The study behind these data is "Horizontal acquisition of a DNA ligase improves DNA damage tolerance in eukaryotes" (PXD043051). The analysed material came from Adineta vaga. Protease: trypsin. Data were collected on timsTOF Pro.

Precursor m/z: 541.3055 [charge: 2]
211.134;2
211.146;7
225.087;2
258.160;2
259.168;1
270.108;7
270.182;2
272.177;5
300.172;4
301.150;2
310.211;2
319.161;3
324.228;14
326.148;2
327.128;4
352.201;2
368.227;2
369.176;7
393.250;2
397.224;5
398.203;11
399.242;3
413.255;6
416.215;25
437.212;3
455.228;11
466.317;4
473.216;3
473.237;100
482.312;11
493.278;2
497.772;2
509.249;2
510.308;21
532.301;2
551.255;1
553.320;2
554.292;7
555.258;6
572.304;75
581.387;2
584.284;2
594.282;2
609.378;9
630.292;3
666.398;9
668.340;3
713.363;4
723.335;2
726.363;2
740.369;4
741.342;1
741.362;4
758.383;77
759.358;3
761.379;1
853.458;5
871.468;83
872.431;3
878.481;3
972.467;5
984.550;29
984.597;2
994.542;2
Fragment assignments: y3+ (319.161), y4+ (416.215), y5+ (473.237), y6+ (572.304), y7+ (758.383), y8+ (871.468), y9+ (984.550), b2+ (211.146), b3+ (324.228), b4+ (510.308), b5+ (609.378), b6+ (666.398), b8+ (878.481), y3-H2O+ (301.150), y4-H2O+ (398.203), y5-H2O+ (455.228), y6-H2O+ (554.292), y7-H2O+ (740.369), y7-NH3+ (741.362), y8-H2O+ (853.458), a4+ (482.312), p-H2O++ (532.301), internal GPD (270.108), internal LW-CO (272.177), internal LW (300.172), internal GPDG (327.128), internal VGPD (369.176), internal LWV (399.242), internal LLW (413.255)
Sequence: PLLWVGPDGK
Certainty: 99%
Precursor mass error: -0.3 ppm
Matched intensity: 86%
Bond coverage: 8 of 9
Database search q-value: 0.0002
Neutral mass: 1080.596 Da